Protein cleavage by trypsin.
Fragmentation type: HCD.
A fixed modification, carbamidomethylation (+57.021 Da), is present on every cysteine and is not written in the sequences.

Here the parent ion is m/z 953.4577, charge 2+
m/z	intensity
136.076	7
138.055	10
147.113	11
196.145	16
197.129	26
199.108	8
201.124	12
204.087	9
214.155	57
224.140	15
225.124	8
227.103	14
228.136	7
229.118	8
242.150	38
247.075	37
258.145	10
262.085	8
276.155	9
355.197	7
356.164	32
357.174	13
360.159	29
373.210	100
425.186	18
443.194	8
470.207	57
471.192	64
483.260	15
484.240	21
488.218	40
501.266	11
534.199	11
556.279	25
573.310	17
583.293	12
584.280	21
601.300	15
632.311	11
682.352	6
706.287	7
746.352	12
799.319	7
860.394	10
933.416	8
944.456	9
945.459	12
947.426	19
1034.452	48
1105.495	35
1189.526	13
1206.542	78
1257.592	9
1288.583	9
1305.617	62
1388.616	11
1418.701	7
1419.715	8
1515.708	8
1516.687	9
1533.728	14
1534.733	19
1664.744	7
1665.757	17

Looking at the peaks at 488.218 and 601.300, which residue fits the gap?
The spacing comes out at 113.082. That corresponds to leucine or isoleucine (L/I), residue mass 113.084.

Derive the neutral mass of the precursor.
1904.901 Da, i.e. (m/z − 1.00728) × 2.

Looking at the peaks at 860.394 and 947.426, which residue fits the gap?
That is a gap of 87.032, so it matches serine (S) (residue mass 87.032).

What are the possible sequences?
QLMDIVTASSNNMQPEK (confidence 99%)

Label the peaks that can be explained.
- 147.113: y1
- 199.108: PE-28 internal
- 201.124: VT internal
- 214.155: a2
- 224.140: b2-18
- 225.124: b2-17
- 227.103: PE internal
- 229.118: DI internal
- 242.150: b2
- 247.075: MD internal
- 258.145: y2-18
- 276.155: y2
- 355.197: y3-18
- 356.164: b3-17
- 360.159: LMD internal
- 373.210: y3
- 470.207: b4-18
- 471.192: b4-17
- 483.260: y4-18
- 484.240: y4-17
- 488.218: b4
- 501.266: y4
- 573.310: a5
- 583.293: b5-18
- 584.280: b5-17
- 601.300: b5
- 632.311: y5
- 682.352: b6-18
- 746.352: y6
- 860.394: y7
- 944.456: precursor-18(2+)
- 947.426: y8
- 1034.452: y9
- 1105.495: y10
- 1189.526: y11-17
- 1206.542: y11
- 1257.592: b12-17
- 1288.583: y12-17
- 1305.617: y12
- 1388.616: b13-17
- 1418.701: y13
- 1419.715: y13 13C
- 1515.708: b14-18
- 1516.687: b14-17
- 1664.744: y15